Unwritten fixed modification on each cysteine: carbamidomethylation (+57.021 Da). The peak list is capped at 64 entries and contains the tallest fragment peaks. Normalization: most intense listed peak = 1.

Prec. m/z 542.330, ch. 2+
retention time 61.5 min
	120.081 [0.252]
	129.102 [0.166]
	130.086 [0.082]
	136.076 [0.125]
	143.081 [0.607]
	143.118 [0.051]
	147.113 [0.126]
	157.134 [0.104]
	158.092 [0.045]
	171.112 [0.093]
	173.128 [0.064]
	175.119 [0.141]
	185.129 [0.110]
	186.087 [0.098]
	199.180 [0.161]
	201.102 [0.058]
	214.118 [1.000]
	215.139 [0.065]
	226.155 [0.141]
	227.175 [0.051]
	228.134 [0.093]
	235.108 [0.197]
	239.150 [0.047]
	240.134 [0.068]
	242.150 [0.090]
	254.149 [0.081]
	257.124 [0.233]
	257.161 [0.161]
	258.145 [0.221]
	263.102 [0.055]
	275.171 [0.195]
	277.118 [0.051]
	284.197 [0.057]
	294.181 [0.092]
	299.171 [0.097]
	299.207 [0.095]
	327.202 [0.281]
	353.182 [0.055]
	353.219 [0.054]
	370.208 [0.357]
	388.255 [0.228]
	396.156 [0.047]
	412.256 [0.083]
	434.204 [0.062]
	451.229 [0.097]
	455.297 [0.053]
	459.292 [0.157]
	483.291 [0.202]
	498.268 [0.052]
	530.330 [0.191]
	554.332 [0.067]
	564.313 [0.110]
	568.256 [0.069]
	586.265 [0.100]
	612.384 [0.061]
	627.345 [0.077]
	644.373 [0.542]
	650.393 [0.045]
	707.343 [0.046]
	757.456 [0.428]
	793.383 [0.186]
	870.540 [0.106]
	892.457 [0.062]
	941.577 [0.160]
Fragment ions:
y1 +K 147.11
y2 +Q 275.17
y3 +I 388.26
y4 +A 459.29
y5 +A 530.33
y6 +N 644.37
y7 +I 757.46
y8 +L 870.54
y9 +A 941.58
b1 +(+43.01)-V 143.08
b2 +A 214.12
b3 +L 327.20
b5 +IN 554.33
y1-H2O 129.10
y1-NH3 130.09
y2-H2O 257.16
y2-NH3 258.15
y6-NH3 627.35
a3 299.21
internal-AL-CO 157.13
internal-NA-CO 158.09
internal-AL 185.13
internal-NA 186.09
internal-LI-CO 199.18
internal-LI 227.18
internal-IN 228.13
internal-IQ 242.15
internal-NAA 257.12
internal-INA 299.17
internal-INAA 370.21
internal-ALIN 412.26
Best candidate: (+43.01)-VALINAAIQK (99%)
Molecular formula: C48H86N14O14; Calculated mass: 1082.6448 Da; Cleavages seen: 9 of 9; Protein: Ras GTPase-activating-like protein IQGAP1 (IQGAP1, P46940); Location: 392-401; Stretches of unproven order: none

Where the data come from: Species: Homo sapiens. Recorded for this sample: clinical group: histologically normal; time: adult; material: monocytes; extract: basic reversed-phase peptide fractionation; method: basic reversed-phase fractionation, LTQ Orbitrap Elite; fraction: 17. Peptide fragmentation: HCD.